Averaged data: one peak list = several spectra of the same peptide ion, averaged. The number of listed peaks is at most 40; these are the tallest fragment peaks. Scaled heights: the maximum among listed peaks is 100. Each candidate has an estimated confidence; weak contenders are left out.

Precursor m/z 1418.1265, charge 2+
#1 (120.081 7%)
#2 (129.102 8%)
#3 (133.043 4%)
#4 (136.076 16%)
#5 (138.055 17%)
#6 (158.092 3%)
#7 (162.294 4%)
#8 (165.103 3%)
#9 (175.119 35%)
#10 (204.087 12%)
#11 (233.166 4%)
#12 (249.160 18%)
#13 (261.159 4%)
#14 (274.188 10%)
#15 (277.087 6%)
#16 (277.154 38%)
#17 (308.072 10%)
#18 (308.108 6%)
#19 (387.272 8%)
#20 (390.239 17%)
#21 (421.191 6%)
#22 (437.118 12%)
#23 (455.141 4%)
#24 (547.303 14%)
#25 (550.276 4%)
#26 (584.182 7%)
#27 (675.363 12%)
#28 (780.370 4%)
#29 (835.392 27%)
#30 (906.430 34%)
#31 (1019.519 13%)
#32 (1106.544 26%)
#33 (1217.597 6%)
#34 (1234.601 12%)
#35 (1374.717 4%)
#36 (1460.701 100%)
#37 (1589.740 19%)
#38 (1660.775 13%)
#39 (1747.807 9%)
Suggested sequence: YLLFC(cam)M(ox)EN(deam)SAEPEQSLAC(cam)QC(cam)LVR, 99%
Molecular formula: C119H187N31O41S4
Calculated monoisotopic mass: 2834.2384 Da
Bond coverage: 16 of 22
Order not shown by the fragments: Y1-L2, F4-N8, P12-E13
Ions assigned:
120.081 Imm-F
133.043 Imm-C(cam)
136.076 Imm-Y
158.092 y1-17
175.119 y1
233.166 internal LF-28
249.160 a2
261.159 internal LF
274.188 y2
277.087 internal M(ox)E
277.154 b2
308.072 internal C(cam)M(ox)
308.108 internal FC(cam)
387.272 y3
390.239 b3
421.191 internal LFC(cam)
437.118 internal C(cam)M(ox)E
455.141 internal FC(cam)M(ox)
547.303 y4
584.182 internal FC(cam)M(ox)E
675.363 y5
780.370 b6-64
835.392 y6
906.430 y7
1019.519 y8
1106.544 y9
1234.601 y10
1460.701 y12
1589.740 y13
1660.775 y14
1747.807 y15

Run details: Source organism: Escherichia coli. The peptide ions were fragmented by HCD.